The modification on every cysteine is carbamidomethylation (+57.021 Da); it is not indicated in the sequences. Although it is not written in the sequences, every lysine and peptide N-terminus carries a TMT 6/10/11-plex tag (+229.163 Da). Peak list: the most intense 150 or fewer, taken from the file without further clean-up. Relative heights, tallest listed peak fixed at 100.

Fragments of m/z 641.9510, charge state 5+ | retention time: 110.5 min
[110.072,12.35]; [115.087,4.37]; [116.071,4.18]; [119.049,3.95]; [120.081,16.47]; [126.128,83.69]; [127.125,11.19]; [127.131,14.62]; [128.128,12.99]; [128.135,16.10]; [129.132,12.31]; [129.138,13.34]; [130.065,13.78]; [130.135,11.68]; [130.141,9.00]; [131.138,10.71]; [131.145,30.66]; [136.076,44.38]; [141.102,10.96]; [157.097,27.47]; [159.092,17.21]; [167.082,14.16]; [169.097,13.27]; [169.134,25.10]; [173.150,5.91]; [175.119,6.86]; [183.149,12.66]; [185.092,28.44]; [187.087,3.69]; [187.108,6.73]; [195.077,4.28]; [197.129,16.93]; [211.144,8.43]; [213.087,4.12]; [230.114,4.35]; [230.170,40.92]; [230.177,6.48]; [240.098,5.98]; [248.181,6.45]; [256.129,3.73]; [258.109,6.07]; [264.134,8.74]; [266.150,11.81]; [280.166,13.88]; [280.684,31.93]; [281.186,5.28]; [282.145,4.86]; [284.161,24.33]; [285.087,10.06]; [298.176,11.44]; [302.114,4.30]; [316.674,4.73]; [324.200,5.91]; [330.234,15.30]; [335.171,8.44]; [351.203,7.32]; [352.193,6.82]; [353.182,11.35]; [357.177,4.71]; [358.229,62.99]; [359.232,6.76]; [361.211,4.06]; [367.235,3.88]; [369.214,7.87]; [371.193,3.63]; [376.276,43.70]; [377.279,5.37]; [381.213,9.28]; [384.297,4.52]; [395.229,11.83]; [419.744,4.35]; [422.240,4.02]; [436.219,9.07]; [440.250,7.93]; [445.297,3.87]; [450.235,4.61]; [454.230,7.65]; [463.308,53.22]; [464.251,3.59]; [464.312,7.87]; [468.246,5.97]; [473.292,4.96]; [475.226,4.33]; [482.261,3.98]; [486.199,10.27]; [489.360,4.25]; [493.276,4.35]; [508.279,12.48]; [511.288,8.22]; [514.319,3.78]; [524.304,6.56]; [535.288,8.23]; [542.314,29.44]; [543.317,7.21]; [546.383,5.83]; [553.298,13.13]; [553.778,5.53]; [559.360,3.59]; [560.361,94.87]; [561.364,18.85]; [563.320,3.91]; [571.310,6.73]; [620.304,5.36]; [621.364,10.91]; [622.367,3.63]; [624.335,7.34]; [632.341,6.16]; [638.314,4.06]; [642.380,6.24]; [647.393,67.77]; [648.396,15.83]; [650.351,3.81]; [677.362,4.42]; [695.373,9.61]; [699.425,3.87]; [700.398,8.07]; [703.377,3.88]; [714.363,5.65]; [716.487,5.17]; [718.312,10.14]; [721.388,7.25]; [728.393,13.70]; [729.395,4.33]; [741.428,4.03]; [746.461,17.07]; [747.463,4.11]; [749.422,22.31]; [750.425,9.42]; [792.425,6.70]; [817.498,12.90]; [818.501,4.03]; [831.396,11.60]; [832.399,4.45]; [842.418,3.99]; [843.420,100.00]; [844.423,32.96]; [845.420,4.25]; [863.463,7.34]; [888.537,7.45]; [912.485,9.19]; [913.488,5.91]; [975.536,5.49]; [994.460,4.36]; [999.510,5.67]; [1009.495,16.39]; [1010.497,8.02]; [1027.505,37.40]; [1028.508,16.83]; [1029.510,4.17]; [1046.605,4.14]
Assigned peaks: 376.28 -> y(1) +K; 463.31 -> y(2) +S; 560.36 -> y(3) +P; 280.68 -> y(3)++; 647.39 -> y(4) +S; 324.20 -> y(4)++; 746.46 -> y(5) +V; 817.50 -> y(6) +A; 888.54 -> y(7) +A; 1046.61 -> y(9) +SA; 358.23 -> b(1) +Q; 542.31 -> b(3) +PS; 728.39 -> b(4) +W; 843.42 -> b(5) +D; 1027.51 -> b(7) +PS; 445.30 -> y(2)-H2O; 524.30 -> b(3)-H2O; 1009.50 -> b(7)-H2O; 330.23 -> a(1); 514.32 -> a(3); 700.40 -> a(4); 999.51 -> a(7); 141.10 -> int(PA-CO); 157.10 -> int(PS-CO); 167.08 -> int(PS-H2O); 169.10 -> int(PA); 169.13 -> int(PV-CO); 183.15 -> int(PL-CO); 185.09 -> int(PS); 187.11 -> int(VS); 197.13 -> int(PV); 211.14 -> int(PL); 213.09 -> int(DP); 230.11 -> int(SAA); 256.13 -> int(APS); 264.13 -> int(PSP-H2O); 266.15 -> int(PAP); 280.17 -> int(TVP-H2O); 282.15 -> int(PSP); 284.16 -> int(SPV); 298.18 -> int(TVP); 302.11 -> int(WD); 353.18 -> int(PAPS); 369.21 -> int(TVPA); 371.19 -> int(SPVS); 381.21 -> int(PSPV); 395.23 -> int(PSPL); 440.25 -> int(PLSAA); 450.24 -> int(PAPSP); 468.25 -> int(PSPVS); 482.26 -> int(PSPLS); 486.20 -> int(PSWD); 511.29 -> int(PLSAAA); 553.30 -> int(PSPLSA); 563.32 -> int(PAPSPL); 571.31 -> int(PVSSTV); 159.09 -> immonium W; 230.17 -> tag ion; 126.13 -> tag reporter; 127.13 -> tag reporter; 127.13 -> tag reporter; 128.13 -> tag reporter; 128.14 -> tag reporter; 129.13 -> tag reporter; 129.14 -> tag reporter; 130.14 -> tag reporter; 130.14 -> tag reporter; 131.14 -> tag reporter; 131.15 -> tag reporter; 281.19 -> y(3)++ isotope; 359.23 -> b(1) isotope; 377.28 -> y(1) isotope; 464.31 -> y(2) isotope; 543.32 -> b(3) isotope; 561.36 -> y(3) isotope; 648.40 -> y(4) isotope; 729.40 -> b(4) isotope; 747.46 -> y(5) isotope; 818.50 -> y(6) isotope; 844.42 -> b(5) isotope; 845.42 -> b(5) 2nd isotope; 1010.50 -> b(7)-H2O isotope; 1028.51 -> b(7) isotope; 1029.51 -> b(7) 2nd isotope
Match: QPSWDPSPVSSTVPAPSPLSAAAVSPSK
Confidence: good, 90%
Close rivals: nothing close
Molecular formula: C138[13C]8H231N33[15N]2O45; Mass error: +3.5 ppm; Intensity explained: 75%; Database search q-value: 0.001; Source protein: Reticulon-4 (RTN4, Q9NQC3); Protein's organism: Homo sapiens; Stretches of unproven order: P2-S3, P6-S7, P8-L19, S20-A21

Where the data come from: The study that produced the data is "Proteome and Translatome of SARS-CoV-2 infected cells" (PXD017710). Source species: Homo sapiens. Sample details: run type: fraction series; material: cells; fraction: 6. Proteins were digested with trypsin. The spectra come from Q Exactive HF, and fragmentation was by HCD.